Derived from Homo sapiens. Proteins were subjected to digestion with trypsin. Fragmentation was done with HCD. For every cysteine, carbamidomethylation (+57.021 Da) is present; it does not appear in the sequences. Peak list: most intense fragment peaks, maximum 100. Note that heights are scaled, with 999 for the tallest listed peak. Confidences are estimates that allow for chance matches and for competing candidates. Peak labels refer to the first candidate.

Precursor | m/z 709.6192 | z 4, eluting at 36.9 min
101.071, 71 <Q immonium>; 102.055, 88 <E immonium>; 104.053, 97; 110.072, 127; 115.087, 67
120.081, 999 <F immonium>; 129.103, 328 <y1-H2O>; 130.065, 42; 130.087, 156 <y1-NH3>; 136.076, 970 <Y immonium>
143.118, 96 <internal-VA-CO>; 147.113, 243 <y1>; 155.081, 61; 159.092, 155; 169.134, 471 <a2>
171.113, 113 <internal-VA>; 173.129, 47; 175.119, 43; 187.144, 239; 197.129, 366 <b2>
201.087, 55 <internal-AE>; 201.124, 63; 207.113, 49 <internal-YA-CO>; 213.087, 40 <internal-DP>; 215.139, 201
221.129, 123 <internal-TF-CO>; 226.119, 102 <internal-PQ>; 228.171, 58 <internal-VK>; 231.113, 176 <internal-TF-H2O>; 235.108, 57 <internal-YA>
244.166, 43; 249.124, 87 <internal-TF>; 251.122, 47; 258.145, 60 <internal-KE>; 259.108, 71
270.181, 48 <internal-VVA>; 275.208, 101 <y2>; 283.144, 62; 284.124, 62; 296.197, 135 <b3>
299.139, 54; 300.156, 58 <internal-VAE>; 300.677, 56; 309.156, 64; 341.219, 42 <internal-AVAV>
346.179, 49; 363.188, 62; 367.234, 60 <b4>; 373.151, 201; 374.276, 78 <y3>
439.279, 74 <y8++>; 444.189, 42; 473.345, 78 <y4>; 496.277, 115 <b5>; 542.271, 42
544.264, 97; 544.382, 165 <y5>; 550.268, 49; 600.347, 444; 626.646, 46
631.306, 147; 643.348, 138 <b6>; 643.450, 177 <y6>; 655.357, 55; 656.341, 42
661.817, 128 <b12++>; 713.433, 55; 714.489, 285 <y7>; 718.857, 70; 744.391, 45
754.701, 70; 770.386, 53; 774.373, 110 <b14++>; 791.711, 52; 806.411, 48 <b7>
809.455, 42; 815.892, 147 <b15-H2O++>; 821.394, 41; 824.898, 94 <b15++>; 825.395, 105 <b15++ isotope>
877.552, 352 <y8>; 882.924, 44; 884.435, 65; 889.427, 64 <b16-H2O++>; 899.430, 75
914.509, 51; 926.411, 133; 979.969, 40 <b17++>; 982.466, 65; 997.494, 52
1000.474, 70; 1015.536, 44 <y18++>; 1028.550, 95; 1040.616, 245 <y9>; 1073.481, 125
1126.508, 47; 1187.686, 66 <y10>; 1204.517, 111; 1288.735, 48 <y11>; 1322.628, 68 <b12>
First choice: PVVAEFYGSKEDPQTFYYAVAVVKK
Assignment confidence: 0.99
Modifications: none; Elemental formula: C135H199N29O38; Protein match: Serotransferrin (TF, P02787); Residues: 98-122; Stretches of unproven order: P1-V2, G8-D12, P13-Q14